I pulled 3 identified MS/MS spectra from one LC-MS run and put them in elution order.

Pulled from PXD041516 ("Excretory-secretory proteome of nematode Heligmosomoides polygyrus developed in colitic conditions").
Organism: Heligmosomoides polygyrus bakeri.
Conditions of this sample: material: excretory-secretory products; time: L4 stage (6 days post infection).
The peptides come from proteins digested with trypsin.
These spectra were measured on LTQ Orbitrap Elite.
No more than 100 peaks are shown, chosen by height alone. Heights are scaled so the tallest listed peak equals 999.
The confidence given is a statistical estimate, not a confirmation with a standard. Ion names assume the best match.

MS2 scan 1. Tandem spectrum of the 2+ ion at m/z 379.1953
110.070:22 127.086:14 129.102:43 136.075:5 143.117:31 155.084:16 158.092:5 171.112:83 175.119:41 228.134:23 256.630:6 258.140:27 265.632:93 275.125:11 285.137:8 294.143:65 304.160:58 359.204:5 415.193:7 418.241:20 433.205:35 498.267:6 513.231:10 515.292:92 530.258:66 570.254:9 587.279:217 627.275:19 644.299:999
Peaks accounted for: 175.12 -> y1 +R | 304.16 -> y2 +E | 433.21 -> y3 +E | 530.26 -> y4 +P | 265.63 -> y4^2 | 587.28 -> y5 +G | 294.14 -> y5^2 | 644.30 -> y6 +G | 171.11 -> b2 +IG | 228.13 -> b3 +G | 158.09 -> y1-NH3 | 415.19 -> y3-H2O | 513.23 -> y4-NH3 | 256.63 -> y4-H2O^2 | 570.25 -> y5-NH3 | 285.14 -> y5-H2O^2 | 627.28 -> y6-NH3 | 143.12 -> a2
Possible identities:
* IGGPEER (confidence 0.99)
Monoisotopic mass: 756.3766 Da

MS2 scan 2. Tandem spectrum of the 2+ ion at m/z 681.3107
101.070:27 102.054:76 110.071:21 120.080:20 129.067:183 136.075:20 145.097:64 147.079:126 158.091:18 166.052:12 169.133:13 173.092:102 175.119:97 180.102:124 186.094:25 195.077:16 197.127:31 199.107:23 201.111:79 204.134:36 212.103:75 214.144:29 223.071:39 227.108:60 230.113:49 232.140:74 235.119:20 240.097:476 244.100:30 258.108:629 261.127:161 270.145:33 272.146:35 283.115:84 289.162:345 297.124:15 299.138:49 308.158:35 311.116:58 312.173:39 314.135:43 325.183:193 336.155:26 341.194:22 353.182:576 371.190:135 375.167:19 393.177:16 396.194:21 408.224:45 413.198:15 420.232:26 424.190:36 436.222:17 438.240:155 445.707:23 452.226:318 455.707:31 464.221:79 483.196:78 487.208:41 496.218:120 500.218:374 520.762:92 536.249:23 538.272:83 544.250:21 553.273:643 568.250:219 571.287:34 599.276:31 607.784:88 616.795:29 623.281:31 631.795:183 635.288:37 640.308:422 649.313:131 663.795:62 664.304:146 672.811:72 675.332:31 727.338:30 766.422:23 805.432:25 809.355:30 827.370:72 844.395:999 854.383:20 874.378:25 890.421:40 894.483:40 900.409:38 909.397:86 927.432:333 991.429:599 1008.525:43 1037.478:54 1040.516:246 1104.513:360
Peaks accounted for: 175.12 -> y1 +R | 232.14 -> y2 +G | 289.16 -> y3 +G | 452.23 -> y4 +Y | 553.27 -> y5 +T | 844.40 -> y7 +YQ | 991.43 -> y8 +M[Oxidation] | 496.22 -> y8^2 | 1104.51 -> y9 +I | 616.80 -> y10^2 +Q | 258.11 -> b2 +EQ | 371.19 -> b3 +I | 809.36 -> b6 +M[Oxidation]YQ | 158.09 -> y1-NH3 | 536.25 -> y5-NH3 | 664.30 -> y6-NH3 | 827.37 -> y7-NH3 | 927.43 -> y8-CH4SO | 464.22 -> y8-CH4SO^2 | 487.21 -> y8-H2O^2 | 1040.52 -> y9-CH4SO | 544.25 -> y9-NH3^2 | 607.78 -> y10-H2O^2 | 240.10 -> b2-H2O | 353.18 -> b3-H2O | 500.22 -> b4-H2O | 102.05 -> a1 | 230.11 -> a2 | 649.31 -> prec-CH4SO^2 | 261.13 -> int IM[Oxidation] | 375.17 -> int YQT-H2O | 393.18 -> int YQT | 424.19 -> int IM[Oxidation]Y | 101.07 -> imm. Q | 136.08 -> imm. Y
Possible identities:
* EQIM[Oxidation]YQTYGGR (confidence 0.99)
Monoisotopic mass: 1360.6082 Da

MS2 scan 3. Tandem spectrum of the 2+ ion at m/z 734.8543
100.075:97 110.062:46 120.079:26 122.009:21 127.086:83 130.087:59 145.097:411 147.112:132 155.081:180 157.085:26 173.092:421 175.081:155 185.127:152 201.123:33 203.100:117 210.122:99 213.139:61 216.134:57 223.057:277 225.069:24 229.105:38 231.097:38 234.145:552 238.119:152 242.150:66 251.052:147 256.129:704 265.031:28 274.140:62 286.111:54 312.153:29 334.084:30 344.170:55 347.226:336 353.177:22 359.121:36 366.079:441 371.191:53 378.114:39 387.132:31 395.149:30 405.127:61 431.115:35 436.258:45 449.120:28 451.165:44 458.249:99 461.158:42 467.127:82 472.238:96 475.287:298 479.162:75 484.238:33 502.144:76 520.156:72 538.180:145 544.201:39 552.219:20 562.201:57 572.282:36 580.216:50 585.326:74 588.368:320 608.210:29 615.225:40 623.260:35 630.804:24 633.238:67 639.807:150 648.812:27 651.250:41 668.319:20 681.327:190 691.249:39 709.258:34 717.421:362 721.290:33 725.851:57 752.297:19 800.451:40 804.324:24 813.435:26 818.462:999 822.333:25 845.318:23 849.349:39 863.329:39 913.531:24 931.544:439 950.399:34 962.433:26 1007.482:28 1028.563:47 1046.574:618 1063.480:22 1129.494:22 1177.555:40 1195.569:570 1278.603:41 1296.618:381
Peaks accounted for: 147.11 -> y1 +K | 234.15 -> y2 +S | 347.23 -> y3 +I | 475.29 -> y4 +Q | 588.37 -> y5 +L | 717.42 -> y6 +E | 818.46 -> y7 +T | 931.54 -> y8 +L | 1046.57 -> y9 +D | 1195.57 -> y10 +C[Methylthio] | 1296.62 -> y11 +T | 648.81 -> y11^2 | 173.09 -> b2 +AT | 274.14 -> b3 +T | 651.25 -> b6 +C[Methylthio]DL | 752.30 -> b7 +T | 130.09 -> y1-NH3 | 216.13 -> y2-H2O | 800.45 -> y7-H2O | 913.53 -> y8-H2O | 1028.56 -> y9-H2O | 1177.56 -> y10-H2O | 1278.60 -> y11-H2O | 639.81 -> y11-H2O^2 | 155.08 -> b2-H2O | 256.13 -> b3-H2O | 405.13 -> b4-H2O | 520.16 -> b5-H2O | 633.24 -> b6-H2O | 863.33 -> b8-H2O | 145.10 -> a2 | 725.85 -> prec-H2O^2 | 201.12 -> int IS | 223.06 -> int TC[Methylthio]-CO | 231.10 -> int TE | 242.15 -> int LQ | 251.05 -> int TC[Methylthio] | 265.03 -> int C[Methylthio]D | 366.08 -> int TC[Methylthio]D | 371.19 -> int ELQ | 378.11 -> int C[Methylthio]DL | 467.13 -> int TTC[Methylthio]D | 472.24 -> int TELQ | 479.16 -> int TC[Methylthio]DL
Possible identities:
* ATTC[Methylthio]DLTELQISK (confidence 0.99)
Monoisotopic mass: 1467.6949 Da